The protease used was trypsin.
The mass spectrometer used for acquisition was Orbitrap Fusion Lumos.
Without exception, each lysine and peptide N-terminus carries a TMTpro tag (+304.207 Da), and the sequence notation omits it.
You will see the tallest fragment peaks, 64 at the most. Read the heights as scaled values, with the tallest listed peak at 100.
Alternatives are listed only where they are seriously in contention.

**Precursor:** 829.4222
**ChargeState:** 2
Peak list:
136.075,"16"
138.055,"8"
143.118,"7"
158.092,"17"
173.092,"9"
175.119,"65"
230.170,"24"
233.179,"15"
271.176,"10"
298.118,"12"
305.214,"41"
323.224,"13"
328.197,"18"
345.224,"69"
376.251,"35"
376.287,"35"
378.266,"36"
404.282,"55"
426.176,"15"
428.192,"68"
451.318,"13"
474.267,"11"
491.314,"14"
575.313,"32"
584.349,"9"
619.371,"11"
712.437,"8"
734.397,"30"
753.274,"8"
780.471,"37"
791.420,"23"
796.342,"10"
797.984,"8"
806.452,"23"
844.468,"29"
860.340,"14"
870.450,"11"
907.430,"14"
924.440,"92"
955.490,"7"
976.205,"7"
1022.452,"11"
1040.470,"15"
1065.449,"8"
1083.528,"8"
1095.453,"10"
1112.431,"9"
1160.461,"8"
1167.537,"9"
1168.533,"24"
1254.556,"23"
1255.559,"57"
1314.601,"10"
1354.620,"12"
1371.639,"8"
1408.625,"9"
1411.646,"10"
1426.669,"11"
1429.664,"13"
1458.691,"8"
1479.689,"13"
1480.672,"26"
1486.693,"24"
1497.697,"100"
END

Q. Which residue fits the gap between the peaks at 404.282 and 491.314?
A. The gap is 87.032, which matches serine (S), residue mass 87.032.

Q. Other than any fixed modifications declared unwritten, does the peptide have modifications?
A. Negative.

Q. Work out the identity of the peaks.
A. 175.119 (y1+), 345.224 (y3+), 474.267 (y4+), 575.313 (y5+), 924.440 (y8+), 1254.556 (y12+), 404.282 (b1+), 491.314 (b2+), 619.371 (b4+), 734.397 (b5+), 791.420 (b6+), 1083.528 (b8+), 158.092 (y1-NH3+), 271.176 (y2-NH3+), 328.197 (y3-NH3+), 376.287 (a1+), 136.075 (imm. Y), 305.214 (intact tag)

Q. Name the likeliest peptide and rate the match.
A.
- VSGADGYETEGIR (prob. 0.99)